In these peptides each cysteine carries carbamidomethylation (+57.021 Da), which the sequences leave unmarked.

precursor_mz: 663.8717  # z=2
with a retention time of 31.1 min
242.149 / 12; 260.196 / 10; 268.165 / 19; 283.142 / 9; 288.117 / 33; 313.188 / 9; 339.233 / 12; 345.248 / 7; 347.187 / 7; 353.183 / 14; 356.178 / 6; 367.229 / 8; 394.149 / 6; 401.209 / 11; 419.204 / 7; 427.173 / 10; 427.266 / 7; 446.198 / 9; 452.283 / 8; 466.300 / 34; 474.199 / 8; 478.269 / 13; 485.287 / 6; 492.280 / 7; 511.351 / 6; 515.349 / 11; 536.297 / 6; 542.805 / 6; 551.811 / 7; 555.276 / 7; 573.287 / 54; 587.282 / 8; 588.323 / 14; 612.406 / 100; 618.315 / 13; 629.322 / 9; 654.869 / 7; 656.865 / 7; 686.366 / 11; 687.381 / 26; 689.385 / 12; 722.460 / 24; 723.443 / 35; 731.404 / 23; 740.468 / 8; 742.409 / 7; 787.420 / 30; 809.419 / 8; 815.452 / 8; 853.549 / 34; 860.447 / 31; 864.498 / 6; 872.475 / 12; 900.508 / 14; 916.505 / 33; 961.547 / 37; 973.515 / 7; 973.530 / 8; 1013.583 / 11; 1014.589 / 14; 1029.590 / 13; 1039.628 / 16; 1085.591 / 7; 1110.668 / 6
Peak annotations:
- 345.248: y3 +VVK
- 515.349: y5 +GI
- 612.406: y6 +P
- 740.468: y7 +Q
- 853.549: y8 +L
- 1039.628: y9 +W
- 1110.668: y10 +A
- 288.117: b3 +TDA
- 474.199: b4 +W
- 587.282: b5 +L
- 723.443: y7-17
- 654.869: precursor-18^2+
- 268.165: internal-PGI
- 283.142: internal-QPG
- 466.300: internal-PGIVV
Suggested sequence: TDAWLQPGIVVK
Confidence: secure, 99%
Alternatives: nothing close
Theoretical neutral mass: 1325.7343 Da
Matched intensity: 35%
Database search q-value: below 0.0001
Measured neutral mass: 1325.729 Da
Probably mixed in: AVAALLTIPEAEK (2+, m/z 663.37): b3 242.149, b4 313.188, y5 573.287, y6 686.366, y7 787.420, y8 900.508, y9 1013.583

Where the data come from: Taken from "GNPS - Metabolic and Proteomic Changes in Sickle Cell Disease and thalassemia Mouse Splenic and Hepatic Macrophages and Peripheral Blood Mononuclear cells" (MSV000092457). Origin (species): Mus musculus. Sample details: material: spleen macrophages; health: beta-thalassemia; genotype: Hbbth3/+ (heterozygous beta1/beta2 globin deletion). Protein cleavage by trypsin. Tandem mass spectra were obtained on timsTOF Pro 2.